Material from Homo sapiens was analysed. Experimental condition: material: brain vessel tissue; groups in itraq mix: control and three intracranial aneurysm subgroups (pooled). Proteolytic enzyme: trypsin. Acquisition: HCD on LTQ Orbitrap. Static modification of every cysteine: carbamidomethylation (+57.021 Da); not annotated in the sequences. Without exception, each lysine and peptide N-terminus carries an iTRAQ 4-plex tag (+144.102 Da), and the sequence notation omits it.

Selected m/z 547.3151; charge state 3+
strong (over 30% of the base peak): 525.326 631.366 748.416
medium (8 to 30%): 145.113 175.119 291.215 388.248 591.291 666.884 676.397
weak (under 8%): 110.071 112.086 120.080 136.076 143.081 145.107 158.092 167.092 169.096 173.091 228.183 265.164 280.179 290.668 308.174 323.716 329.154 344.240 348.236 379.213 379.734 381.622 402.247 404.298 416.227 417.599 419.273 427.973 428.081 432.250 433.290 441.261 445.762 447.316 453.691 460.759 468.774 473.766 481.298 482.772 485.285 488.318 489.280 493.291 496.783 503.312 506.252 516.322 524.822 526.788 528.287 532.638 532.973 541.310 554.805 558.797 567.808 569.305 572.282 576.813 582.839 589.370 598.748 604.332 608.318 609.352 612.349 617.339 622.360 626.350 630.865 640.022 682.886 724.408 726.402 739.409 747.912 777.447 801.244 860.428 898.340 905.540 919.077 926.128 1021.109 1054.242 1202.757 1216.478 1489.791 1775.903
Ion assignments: y8++ (525.33) | y10++ (631.37) | b4 (591.29) | y11++ (666.88) | y6 (676.40) | y1 (175.12) | Imm-Y (136.08) | y7 (777.45) | b5++ (432.25) | y5 (589.37) | y9++ (582.84) | b1 (308.17) | p-H2O+++ (541.31) | y1-NH3 (158.09) | y8-H2O++ (516.32) | b8-H2O++ (567.81) | b10++ (682.89) | b9++ (626.35) | b2 (379.21) | y4 (488.32) | y10-H2O++ (622.36) | b6++ (482.77) | b6-H2O++ (473.77) | b9-H2O++ (617.34) | b8++ (576.81) | a1 (280.18) | Imm-R-NH3 (112.09) | int(PDK) (485.29) | b11-H2O++ (724.41) | int(DKT) (489.28) | int(AP) (169.10)
Best candidate: YAPDKTSTVLTR
ID confidence: very strong
Other contenders: n/a
Elemental formula: C67[13C]6H122N18[15N]2O22
Calculated monoisotopic mass: 1638.9185 Da
Precursor mass error: +3.1 ppm
Cleavages seen: 11 of 11
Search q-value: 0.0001
Protein's organism: Homo sapiens
Neutral mass: 1638.923 Da